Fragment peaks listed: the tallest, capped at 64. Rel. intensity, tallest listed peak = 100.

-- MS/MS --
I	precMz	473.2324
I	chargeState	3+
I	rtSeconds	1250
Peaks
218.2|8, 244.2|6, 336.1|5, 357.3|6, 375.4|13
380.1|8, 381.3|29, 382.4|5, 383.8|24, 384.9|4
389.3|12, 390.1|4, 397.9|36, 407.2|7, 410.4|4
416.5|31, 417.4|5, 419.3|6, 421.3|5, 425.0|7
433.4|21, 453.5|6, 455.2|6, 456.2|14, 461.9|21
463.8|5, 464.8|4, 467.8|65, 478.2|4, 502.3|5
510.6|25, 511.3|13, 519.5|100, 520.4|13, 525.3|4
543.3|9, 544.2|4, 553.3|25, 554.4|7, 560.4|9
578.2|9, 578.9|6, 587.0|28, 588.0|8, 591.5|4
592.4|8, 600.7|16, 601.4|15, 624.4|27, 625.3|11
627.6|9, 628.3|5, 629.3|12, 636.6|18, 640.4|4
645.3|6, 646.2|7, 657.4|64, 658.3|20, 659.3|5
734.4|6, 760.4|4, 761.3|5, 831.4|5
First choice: RAEVSNHAGDYAK
Est. probability: 0.99
Modifications: none
Molecular formula: C59H92N20O21
Calculated monoisotopic mass: 1416.6746 Da
Precursor mass error: +0.5 ppm
Bond coverage: 10 of 12
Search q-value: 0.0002
Order taken from the database: R1-E3
Fragment ions: y2 = 218.2; b3 = 357.3; y3 or y7²⁺ = 381.3; b7²⁺ = 397.9; b8²⁺ = 433.4; b4 = 456.2; b9²⁺ = 461.9; b10²⁺ = 519.5; b5 = 543.3; b5 13C = 544.2; y5 = 553.3; y5 13C = 554.4; b11²⁺ = 600.7; y6 = 624.4; y6 13C = 625.3; b12²⁺ = 636.6; b6-NH3 = 640.4; b6 = 657.4; b6 13C = 658.3; y7 = 761.3

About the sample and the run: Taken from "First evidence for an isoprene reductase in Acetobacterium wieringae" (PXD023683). Sample conditions: organism: enrichment culture (Acetobacterium wieringae and Comamonas sp.); material: cells; medium: H2/bicarbonate minimal medium; treatment: no isoprene; time: 10 days. Peptides were produced with trypsin as the protease. Mass spectrometer: Orbitrap Fusion Lumos. Fragmentation method: HCD. Expect fragment mass errors of up to 0.5 m/z.